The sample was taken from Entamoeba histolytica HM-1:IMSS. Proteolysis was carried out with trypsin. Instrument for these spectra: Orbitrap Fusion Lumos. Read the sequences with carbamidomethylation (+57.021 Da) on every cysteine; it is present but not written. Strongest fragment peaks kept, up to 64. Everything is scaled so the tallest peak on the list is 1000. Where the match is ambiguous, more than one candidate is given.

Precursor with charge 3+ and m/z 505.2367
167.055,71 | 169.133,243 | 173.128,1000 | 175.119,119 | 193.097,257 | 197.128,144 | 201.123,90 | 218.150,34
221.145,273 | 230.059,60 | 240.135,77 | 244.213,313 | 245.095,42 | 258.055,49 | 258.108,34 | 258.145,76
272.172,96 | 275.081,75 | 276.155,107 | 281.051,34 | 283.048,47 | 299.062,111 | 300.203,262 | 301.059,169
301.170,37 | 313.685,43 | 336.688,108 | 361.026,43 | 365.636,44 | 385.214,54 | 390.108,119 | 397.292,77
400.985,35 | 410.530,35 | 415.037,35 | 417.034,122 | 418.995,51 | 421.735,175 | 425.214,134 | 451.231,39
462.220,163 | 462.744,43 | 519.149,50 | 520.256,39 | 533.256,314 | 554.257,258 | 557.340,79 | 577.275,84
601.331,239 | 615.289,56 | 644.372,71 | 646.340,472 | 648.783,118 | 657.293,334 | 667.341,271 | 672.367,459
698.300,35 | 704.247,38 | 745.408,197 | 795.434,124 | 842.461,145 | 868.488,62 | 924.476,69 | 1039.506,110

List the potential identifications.
SICNDEKIESYR
Estimated probability: 0.99

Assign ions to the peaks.
y1: 175.119
y3: 425.214
y4: 554.257
y5: 667.341
y6: 795.434
y7: 924.476
y7^2: 462.744
y8: 1039.506
y8^2: 520.256
y9^2: 577.275
y10^2: 657.293
b2: 201.123
y10-NH3^2: 648.783
a2: 173.128
CND internal: 390.108
CNDE internal: 519.149